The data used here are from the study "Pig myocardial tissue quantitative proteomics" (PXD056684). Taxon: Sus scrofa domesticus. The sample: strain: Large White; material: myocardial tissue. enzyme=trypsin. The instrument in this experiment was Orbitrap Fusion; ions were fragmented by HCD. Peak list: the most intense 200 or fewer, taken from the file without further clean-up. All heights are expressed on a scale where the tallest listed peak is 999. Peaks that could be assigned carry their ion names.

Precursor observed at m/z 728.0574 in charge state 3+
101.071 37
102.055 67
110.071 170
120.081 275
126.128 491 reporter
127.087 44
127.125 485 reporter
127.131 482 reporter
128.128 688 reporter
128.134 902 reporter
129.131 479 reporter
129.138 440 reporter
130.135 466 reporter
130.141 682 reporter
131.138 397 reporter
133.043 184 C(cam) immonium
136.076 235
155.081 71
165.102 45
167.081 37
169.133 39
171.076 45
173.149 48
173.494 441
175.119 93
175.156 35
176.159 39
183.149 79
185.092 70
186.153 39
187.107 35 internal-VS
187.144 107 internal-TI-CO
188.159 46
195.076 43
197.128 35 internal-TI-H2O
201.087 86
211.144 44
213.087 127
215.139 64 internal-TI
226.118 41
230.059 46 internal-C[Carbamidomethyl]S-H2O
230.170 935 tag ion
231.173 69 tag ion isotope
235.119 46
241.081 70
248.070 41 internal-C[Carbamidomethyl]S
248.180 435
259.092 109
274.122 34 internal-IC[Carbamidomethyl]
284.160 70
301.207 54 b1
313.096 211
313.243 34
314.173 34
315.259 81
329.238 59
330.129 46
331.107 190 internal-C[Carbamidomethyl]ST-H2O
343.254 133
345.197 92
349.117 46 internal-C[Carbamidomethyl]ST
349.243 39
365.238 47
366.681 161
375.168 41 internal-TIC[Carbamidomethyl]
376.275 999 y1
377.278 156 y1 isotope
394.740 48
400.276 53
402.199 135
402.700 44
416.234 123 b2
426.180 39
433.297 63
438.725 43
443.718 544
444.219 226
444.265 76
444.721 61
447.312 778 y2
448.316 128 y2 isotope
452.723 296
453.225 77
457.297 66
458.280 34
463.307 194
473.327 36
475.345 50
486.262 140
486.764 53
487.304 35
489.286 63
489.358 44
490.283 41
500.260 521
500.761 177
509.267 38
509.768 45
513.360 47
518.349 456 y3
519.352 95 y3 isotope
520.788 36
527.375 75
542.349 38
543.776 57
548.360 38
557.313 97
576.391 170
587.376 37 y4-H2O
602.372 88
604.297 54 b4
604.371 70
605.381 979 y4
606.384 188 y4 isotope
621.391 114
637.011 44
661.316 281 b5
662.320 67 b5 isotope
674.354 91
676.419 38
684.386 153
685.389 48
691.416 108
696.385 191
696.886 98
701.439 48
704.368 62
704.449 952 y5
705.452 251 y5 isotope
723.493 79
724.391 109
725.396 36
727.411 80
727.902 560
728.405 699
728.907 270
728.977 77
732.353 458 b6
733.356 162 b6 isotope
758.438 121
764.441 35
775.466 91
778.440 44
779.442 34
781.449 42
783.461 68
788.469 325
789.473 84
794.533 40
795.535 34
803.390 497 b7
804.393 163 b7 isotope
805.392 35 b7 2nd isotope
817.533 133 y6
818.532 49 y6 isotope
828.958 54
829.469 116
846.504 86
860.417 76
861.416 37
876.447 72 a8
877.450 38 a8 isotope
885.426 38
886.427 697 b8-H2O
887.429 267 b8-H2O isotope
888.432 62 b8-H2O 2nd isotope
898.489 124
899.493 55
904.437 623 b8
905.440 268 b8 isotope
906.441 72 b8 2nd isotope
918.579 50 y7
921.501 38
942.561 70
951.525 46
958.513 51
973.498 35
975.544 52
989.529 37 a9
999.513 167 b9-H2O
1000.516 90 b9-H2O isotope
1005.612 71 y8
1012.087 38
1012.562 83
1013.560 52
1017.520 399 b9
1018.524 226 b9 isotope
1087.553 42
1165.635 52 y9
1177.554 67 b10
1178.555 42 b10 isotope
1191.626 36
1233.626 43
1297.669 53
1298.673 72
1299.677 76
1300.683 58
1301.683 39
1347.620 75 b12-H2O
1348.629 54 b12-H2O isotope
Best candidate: [TMT6plex]-ADMGGAATIC[Carbamidomethyl]STIVSAAK[TMT6plex]
Confidence: very high, 99%
PTMs: a TMT 6/10/11-plex tag on the N-terminus, carbamidomethylation on C10 and a TMT 6/10/11-plex tag on K18
Molecular formula: C86[13C]8H162N22[15N]2O30S2
Precursor mass error: -1.6 ppm
Matched intensity: 57%
Observed mass: 2181.150 Da